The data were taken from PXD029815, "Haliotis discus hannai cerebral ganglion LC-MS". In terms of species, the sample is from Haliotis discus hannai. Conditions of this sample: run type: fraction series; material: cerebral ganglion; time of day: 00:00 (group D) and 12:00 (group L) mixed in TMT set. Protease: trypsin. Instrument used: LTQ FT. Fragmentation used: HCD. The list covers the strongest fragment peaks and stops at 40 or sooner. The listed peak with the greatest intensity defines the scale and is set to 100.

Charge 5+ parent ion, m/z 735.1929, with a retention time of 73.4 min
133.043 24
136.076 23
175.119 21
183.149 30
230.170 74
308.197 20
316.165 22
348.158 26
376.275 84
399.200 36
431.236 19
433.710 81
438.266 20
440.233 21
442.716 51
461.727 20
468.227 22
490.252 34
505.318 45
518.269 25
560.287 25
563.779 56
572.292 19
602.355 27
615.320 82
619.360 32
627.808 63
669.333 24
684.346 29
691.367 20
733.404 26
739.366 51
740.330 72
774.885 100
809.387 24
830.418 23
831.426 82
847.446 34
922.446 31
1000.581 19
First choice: [TMT6plex]-AHC[Carbamidomethyl]AQSIEQLPM[Oxidation]K[TMT6plex]PFAFPSPLNNNEK[TMT6plex]
Confidence: fairly high, 85%
Mods: a TMT 6/10/11-plex tag on the N-terminus, carbamidomethylation on C3, oxidation on M12, a TMT 6/10/11-plex tag on K13 and a TMT 6/10/11-plex tag on K26
Calculated monoisotopic mass: 3670.9208 Da
Precursor mass error: +2.0 ppm
Backbone bonds with an ion: 12 of 25
Neutral mass: 3670.928 Da
Peak assignments: 133.043 -> imm C(cam); 230.170 -> intact tag; 316.165 -> internal-PFA; 376.275 -> y1; 399.200 -> b5^2; 433.710 -> b6-H2O^2; 438.266 -> b2; 442.716 -> b6^2; 490.252 -> b7-H2O^2; 505.318 -> y2; 560.287 -> internal-PFAFP; 563.779 -> b8^2; 602.355 -> internal-PM[Oxidation]K[TMT6plex]; 619.360 -> y3; 627.808 -> b9^2; 669.333 -> b4; 684.346 -> b10^2; 733.404 -> y4; 830.418 -> y5-NH3; 847.446 -> y5